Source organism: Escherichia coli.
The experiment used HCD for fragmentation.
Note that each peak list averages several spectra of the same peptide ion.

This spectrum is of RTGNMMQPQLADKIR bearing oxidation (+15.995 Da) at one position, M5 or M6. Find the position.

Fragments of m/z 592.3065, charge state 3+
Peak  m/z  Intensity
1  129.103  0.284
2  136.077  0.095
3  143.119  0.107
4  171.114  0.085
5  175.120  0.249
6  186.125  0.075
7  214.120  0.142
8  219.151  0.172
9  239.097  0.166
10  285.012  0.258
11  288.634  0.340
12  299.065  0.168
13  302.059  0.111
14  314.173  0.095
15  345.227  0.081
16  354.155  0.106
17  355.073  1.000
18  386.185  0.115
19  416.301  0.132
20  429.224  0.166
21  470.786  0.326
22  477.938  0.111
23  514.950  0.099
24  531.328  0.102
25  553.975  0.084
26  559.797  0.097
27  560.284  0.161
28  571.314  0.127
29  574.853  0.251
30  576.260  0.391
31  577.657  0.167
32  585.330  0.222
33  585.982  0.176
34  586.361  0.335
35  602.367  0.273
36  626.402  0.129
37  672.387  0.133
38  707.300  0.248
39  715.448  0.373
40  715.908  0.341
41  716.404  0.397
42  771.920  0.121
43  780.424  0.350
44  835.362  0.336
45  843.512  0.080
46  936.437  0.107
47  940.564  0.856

site: M5 | peptide: RTGNM(+15.99)MQPQLADKIR. b5 2+ at 288.634 and b5 at 576.260: consistent with M5, not with M6.

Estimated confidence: highly likely
Assignments:
175.120: y1
288.634: b5 2+
354.155: b6 2+
416.301: y3
429.224: b4
470.786: y8 2+
531.328: y4
576.260: b5
602.367: y5
707.300: b6
715.448: y6
835.362: b7
843.512: y7
940.564: y8